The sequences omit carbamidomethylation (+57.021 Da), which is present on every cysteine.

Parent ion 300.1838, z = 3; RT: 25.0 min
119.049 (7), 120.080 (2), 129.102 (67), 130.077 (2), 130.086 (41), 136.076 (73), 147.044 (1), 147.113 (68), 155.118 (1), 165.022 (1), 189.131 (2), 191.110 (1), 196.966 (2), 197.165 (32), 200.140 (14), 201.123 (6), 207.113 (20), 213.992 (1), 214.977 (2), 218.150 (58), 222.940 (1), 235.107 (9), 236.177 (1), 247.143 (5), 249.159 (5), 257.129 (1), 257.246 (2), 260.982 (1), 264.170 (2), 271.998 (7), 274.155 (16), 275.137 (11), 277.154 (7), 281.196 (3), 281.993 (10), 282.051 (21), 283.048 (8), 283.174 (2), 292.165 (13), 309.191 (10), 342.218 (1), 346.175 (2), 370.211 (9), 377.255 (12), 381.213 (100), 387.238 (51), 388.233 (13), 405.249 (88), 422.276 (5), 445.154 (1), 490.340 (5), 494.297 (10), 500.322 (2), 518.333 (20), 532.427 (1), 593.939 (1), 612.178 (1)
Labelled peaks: 129.102 y1-H2O, 130.086 y1-NH3, 136.076 imm. Y, 147.113 y1, 191.110 y3 2+, 200.140 y2-H2O, 201.123 y2-NH3, 207.113 internal YA-CO, 218.150 y2, 235.107 internal YA, 249.159 internal YI-CO, 264.170 a2, 274.155 b2-H2O, 275.137 b2-NH3, 277.154 internal YI, 292.165 b2, 377.255 a3, 381.213 y3, 387.238 b3-H2O, 405.249 b3, 490.340 a4, 494.297 y4, 500.322 b4-H2O, 518.333 b4
Proposed sequence: KYIIYAK - high
Molecular formula: C45H71N9O10; Theoretical neutral mass: 897.5324 Da; Precursor mass error: -3.1 ppm; Share of listed intensity explained: 81%; Measured neutral mass: 897.530 Da; Order taken from the database: K1-Y2

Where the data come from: Derived from Homo sapiens. The proteins were cleaved with trypsin. Ion dissociation was performed by HCD.